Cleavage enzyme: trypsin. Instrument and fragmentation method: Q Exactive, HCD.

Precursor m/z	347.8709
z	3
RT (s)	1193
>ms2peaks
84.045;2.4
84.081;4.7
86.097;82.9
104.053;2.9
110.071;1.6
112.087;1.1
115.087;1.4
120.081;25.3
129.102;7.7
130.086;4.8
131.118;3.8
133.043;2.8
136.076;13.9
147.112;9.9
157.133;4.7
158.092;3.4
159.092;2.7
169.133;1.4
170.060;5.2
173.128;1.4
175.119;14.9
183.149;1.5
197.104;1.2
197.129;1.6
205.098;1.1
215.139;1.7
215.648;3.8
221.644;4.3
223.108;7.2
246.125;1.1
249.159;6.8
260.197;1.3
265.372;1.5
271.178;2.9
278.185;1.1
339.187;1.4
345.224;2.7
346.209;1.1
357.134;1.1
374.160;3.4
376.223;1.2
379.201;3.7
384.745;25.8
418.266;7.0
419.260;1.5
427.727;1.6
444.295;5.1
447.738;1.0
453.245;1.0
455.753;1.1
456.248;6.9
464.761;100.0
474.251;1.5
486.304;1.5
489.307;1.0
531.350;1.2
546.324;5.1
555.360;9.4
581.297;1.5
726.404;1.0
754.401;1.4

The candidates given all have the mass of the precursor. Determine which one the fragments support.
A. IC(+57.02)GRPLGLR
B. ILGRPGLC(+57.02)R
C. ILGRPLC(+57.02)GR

The peptide is IC(+57.02)GRPLGLR (A).

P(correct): 99%
Ions assigned: 86.097 [imm(L/I)], 112.087 [imm(R-NH3)], 133.043 [imm(C(cam))], 158.092 [y1-NH3], 175.119 [y1], 246.125 [a2], 271.178 [y2-NH3], 278.185 [y5 2+], 345.224 [y3], 374.160 [int C(+57.02)GR], 384.745 [y7 2+], 456.248 [y8-NH3 2+], 464.761 [y8 2+], 555.360 [y5], 726.404 [a7], 754.401 [b7]